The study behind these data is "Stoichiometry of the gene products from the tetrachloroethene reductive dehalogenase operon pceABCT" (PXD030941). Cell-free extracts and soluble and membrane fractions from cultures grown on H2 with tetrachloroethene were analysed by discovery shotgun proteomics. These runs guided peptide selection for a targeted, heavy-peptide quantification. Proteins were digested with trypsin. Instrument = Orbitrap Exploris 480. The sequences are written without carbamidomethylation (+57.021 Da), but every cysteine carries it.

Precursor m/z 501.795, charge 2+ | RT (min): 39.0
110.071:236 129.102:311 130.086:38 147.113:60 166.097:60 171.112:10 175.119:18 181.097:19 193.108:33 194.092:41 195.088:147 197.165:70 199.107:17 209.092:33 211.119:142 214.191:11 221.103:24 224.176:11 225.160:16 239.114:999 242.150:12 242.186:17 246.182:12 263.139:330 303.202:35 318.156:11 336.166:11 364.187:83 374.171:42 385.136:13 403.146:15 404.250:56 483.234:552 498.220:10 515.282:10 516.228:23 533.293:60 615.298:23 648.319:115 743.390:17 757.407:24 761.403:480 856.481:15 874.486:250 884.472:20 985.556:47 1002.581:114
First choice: KIIDETGVK (confident)
Molecular formula: C44H79N11O15
Theoretical neutral mass: 1001.5757 Da
Share of listed intensity explained: 36%
Observed mass: 1001.575 Da
Order not fixed by the main ion series: none
What each peak is: y1 = 147.113; y2 = 246.182; y3 = 303.202; y4 = 404.250; y5 = 533.293; y6 = 648.319; y7 = 761.403; y8 = 874.486; b2 = 242.186; b7 = 757.407; b8 = 856.481; y1-H2O = 129.102; y1-NH3 = 130.086; y5-H2O = 515.282; y7-H2O = 743.390; b2-H2O = 224.176; b2-NH3 = 225.160; a2 = 214.191; p = 1002.581; internal DETG = 403.146